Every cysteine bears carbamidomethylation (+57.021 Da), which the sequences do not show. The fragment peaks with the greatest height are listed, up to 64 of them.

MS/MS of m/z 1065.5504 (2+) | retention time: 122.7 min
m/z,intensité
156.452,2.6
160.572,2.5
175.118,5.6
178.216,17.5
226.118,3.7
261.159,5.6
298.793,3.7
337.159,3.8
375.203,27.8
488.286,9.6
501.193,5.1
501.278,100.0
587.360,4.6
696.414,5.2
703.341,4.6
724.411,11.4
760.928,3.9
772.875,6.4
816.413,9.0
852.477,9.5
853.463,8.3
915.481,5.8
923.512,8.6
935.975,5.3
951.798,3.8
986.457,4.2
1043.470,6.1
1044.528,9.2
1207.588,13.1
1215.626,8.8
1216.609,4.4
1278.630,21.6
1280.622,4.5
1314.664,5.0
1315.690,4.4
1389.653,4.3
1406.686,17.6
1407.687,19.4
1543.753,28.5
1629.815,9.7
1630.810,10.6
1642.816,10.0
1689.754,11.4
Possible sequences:
#1 LFNLVHQAYEVLSDPQTR: 99%
Modified residues: none
Formula: C96H148N26O29
Theoretical neutral mass: 2129.0906 Da
Error: -2.0 ppm
Share of listed intensity explained: 80%
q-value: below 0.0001
From protein: DnaJ homolog subfamily C member 11 (DNAJC11, Q9NVH1)
Residues whose order the peaks leave open: L1-F2, S13-D14, P15-T17
Peak labels: 501.278 [y4]; 1543.753 [y13]; 375.203 [b3]; 1278.630 [y11]; 1407.687 [y12+i]; 1406.686 [y12]; 1207.588 [y10]; 724.411 [b6]; 1630.810 [b14+i]; 1642.816 [y14]; 1629.815 [b14]; 488.286 [b4]; 852.477 [b7]; 1044.528 [y9]; 816.413 [y7]; 1215.626 [b10]; 923.512 [b8]; 915.481 [y8]; 175.118 [y1]; 261.159 [b2]; 696.414 [a6]; 1314.664 [b11]; 703.341 [y6]; 587.360 [b5]; 1389.653 [y12-NH3]; 337.159 [internal-HQA]; 226.118 [internal-PQ]

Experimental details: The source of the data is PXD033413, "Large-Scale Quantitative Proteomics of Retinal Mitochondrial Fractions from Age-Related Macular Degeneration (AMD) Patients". The origin of the sample is Homo sapiens. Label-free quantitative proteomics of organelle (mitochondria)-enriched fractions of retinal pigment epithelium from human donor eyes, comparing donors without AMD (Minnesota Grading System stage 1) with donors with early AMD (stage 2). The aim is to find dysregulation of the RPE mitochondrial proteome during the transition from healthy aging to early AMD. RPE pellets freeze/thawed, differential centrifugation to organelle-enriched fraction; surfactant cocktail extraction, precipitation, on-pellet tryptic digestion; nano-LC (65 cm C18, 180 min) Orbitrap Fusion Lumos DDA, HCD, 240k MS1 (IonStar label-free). Experimental condition: material: retinal pigment epithelium, organelle-enriched fraction; clinical group: no AMD (Minnesota Grading System stage 1). Proteins were proteolysed with trypsin. Acquisition was done on Orbitrap Fusion Lumos.